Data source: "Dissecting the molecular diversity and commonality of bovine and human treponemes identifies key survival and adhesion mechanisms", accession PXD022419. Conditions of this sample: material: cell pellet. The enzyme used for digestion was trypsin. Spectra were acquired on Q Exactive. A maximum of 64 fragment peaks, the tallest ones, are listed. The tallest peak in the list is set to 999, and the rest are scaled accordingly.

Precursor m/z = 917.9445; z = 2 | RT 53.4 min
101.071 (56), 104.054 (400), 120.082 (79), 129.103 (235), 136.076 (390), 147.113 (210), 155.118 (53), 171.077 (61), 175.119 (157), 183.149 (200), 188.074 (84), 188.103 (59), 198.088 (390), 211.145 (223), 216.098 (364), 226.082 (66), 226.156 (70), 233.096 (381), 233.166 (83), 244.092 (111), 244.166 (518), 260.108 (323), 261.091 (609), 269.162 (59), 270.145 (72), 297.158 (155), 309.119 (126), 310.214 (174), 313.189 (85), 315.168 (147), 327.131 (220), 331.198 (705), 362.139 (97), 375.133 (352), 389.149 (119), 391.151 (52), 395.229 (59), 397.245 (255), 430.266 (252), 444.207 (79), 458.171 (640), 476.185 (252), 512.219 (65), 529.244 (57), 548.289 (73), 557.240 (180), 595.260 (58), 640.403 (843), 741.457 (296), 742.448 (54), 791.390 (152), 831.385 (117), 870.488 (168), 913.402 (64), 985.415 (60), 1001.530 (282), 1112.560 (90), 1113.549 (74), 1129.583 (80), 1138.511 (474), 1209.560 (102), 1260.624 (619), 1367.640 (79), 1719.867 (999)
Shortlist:
1) MENTVMQMETPIVSPK	99%
Share of listed intensity explained: 72%
Backbone bonds with an ion: 13 of 15
Precursor neutral mass: 1833.874 Da
Stretches of unproven order: M1-E2, P11-I12
Peak annotations: 147.113 (y1 +K), 244.166 (y2 +P), 331.198 (y3 +S), 430.266 (y4 +V), 640.403 (y6 +PI), 741.457 (y7 +T), 870.488 (y8 +E), 1001.530 (y9 +M), 1129.583 (y10 +Q), 1260.624 (y11 +M), 261.091 (b2 +ME), 375.133 (b3 +N), 476.185 (b4 +T), 129.103 (y1-H2O), 226.156 (y2-H2O), 313.189 (y3-H2O), 1112.560 (y10-NH3), 458.171 (b4-H2O), 557.240 (b5-H2O), 233.096 (a2), 183.149 (PI-CO internal), 188.103 (NT-CO internal), 198.088 (NT-H2O internal), 211.145 (PI internal), 216.098 (NT internal), 226.082 (EN-H2O internal), 244.092 (EN internal), 260.108 (MQ internal), 297.158 (NTV-H2O internal), 310.214 (PIV internal), 315.168 (NTV internal), 362.139 (MET internal), 389.149 (QME internal), 397.245 (PIVS internal), 444.207 (ENTV internal), 101.071 (immonium Q), 104.054 (immonium M)